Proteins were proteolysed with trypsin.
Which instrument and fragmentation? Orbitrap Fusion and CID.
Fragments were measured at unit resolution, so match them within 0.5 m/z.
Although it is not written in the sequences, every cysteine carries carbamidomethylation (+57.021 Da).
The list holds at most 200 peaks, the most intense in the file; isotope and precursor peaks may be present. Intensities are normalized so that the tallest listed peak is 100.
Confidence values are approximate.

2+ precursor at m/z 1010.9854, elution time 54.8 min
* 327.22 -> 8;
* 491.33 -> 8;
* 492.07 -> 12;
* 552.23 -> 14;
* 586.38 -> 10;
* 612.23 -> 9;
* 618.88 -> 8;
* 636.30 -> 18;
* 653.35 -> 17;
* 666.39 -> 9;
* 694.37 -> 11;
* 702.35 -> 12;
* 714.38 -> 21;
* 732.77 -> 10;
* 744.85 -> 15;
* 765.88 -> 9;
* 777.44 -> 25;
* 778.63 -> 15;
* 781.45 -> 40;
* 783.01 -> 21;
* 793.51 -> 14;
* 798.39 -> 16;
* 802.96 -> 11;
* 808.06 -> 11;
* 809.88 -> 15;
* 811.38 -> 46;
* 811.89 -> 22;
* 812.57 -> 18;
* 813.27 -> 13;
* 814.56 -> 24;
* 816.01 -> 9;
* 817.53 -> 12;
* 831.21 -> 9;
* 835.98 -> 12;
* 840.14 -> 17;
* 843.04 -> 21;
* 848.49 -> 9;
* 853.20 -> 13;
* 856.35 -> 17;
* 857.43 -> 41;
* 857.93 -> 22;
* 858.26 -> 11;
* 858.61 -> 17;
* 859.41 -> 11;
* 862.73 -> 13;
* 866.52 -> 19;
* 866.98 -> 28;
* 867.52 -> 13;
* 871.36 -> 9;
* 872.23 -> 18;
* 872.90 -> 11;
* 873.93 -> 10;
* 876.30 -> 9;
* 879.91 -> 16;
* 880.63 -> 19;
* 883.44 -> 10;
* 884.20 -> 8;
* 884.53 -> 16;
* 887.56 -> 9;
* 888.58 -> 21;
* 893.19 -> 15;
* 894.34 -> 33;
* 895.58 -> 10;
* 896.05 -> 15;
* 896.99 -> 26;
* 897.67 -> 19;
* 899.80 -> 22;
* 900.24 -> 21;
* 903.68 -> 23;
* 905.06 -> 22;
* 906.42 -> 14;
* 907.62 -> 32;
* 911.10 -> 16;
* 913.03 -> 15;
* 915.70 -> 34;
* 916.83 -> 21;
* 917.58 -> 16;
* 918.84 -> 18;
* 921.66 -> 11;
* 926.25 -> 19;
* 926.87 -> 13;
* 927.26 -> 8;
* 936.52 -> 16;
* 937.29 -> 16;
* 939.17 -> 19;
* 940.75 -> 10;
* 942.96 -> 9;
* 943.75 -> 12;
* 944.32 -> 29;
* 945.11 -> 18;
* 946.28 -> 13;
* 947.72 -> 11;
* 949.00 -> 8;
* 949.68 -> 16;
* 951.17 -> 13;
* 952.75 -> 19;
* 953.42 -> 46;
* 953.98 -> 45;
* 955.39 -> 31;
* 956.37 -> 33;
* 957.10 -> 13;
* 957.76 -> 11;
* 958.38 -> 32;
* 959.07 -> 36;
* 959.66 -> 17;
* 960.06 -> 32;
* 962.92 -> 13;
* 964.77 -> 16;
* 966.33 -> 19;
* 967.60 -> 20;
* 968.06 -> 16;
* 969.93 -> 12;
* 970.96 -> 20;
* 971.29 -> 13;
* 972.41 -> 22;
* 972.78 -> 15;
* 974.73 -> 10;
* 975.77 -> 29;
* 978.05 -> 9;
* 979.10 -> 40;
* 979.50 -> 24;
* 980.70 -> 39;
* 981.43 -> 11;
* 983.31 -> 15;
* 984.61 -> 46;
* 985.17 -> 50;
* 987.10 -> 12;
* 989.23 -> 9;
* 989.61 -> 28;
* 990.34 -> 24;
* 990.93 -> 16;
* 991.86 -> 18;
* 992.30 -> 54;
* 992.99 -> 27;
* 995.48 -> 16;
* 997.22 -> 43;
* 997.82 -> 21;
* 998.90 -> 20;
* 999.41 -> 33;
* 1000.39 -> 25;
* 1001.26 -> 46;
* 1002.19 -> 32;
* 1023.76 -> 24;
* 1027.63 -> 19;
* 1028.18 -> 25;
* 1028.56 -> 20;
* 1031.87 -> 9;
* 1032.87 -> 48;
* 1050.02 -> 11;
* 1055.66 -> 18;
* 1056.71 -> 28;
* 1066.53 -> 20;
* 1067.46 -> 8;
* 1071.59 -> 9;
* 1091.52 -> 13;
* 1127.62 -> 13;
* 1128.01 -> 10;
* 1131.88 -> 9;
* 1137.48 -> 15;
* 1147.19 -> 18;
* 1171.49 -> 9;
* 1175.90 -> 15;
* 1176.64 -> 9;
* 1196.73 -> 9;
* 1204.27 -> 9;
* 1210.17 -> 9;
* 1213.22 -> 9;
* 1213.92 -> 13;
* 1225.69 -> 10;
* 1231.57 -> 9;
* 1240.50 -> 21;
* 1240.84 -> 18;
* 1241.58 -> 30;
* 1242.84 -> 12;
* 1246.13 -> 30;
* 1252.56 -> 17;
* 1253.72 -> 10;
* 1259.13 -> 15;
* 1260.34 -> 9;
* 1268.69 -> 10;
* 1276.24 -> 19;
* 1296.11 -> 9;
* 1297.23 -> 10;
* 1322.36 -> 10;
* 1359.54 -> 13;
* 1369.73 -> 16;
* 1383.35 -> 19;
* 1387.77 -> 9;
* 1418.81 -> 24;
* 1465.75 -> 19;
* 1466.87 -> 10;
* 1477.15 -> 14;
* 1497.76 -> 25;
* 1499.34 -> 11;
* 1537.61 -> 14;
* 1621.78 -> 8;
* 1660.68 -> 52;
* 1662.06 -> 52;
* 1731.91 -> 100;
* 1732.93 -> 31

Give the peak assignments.
y6 653.35, y7 +Q 781.45, y8 +I 894.34, y10 +TA 1066.53, y11 +A 1137.48, y18 2+ 953.98, b8 884.53, b9 +A 955.39, b11 +TA 1127.62, b12 +I 1240.50, b14 +QE 1497.76, b15 +Y 1660.68, b16 +A 1731.91, y10 isotope 1067.46, b16 isotope 1732.93

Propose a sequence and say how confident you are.
NAEARDNLATAIQEYAPSS, 99%

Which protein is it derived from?
Uncharacterized protein AT4g11790 (At4g11790, Q9T0E6), residues 439 to 457; the same sequence is also encoded elsewhere (other genes: 5).

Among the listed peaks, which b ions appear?
b8, b9, b11, b12, b14, b15 and b16.

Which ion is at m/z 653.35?
Peak at m/z 653.35, assigned y6: the last 6 residues (EYAPSS), charge 1+.

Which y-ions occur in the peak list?
y6, y7, y8, y10, y11 and y18.